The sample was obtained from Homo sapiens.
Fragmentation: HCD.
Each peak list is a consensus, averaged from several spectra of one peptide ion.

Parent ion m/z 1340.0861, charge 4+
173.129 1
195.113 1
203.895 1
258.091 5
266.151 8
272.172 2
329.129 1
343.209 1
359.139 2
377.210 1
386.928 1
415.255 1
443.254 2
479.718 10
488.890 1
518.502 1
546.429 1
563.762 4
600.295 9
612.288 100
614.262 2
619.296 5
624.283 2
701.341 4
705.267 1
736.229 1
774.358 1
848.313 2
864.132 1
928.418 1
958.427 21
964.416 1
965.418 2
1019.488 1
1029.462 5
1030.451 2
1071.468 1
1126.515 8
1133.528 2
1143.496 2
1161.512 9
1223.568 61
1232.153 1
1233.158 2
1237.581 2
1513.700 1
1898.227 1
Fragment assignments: 173.129 a2; 195.113 internal PP; 258.091 internal PC[Carbamidomethyl]; 266.151 internal PPA; 272.172 y2; 329.129 internal PC[Carbamidomethyl]A; 343.209 y3; 359.139 internal PC[Carbamidomethyl]T; 415.255 a4; 443.254 b4; 479.718 y8²⁺; 563.762 y10²⁺; 600.295 y5; 612.288 y11²⁺; 624.283 internal PPAPC[Carbamidomethyl]T; 701.341 y6; 705.267 internal PC[Carbamidomethyl]TSC[Carbamidomethyl]V; 774.358 b7; 958.427 y8; 964.416 y17²⁺; 1029.462 y9; 1030.451 y9 M+1; 1126.515 y10; 1133.528 a10; 1143.496 b10-H2O; 1161.512 b10; 1223.568 y11
Possible peptides:
1. SLLESEDC[Carbamidomethyl]NLPSNPC[Carbamidomethyl]ATTNAC[Carbamidomethyl]SK[Acetyl]PIGPC[Carbamidomethyl]LSNPC[Carbamidomethyl]TSC[Carbamidomethyl]VPPAPC[Carbamidomethyl]TPC[Carbamidomethyl]APR	leaning
2. [Acetyl]-SLLESEDC[Carbamidomethyl]NLPSNPC[Carbamidomethyl]ATTNAC[Carbamidomethyl]SKPIGPC[Carbamidomethyl]LSNPC[Carbamidomethyl]TSC[Carbamidomethyl]VPPAPC[Carbamidomethyl]TPC[Carbamidomethyl]APR	doubtful
The peaks do not settle the modification site.
Source protein: Keratin, type I cuticular Ha1 (KRT31, Q15323) | Protein positions: 358-405 | Organism: Homo sapiens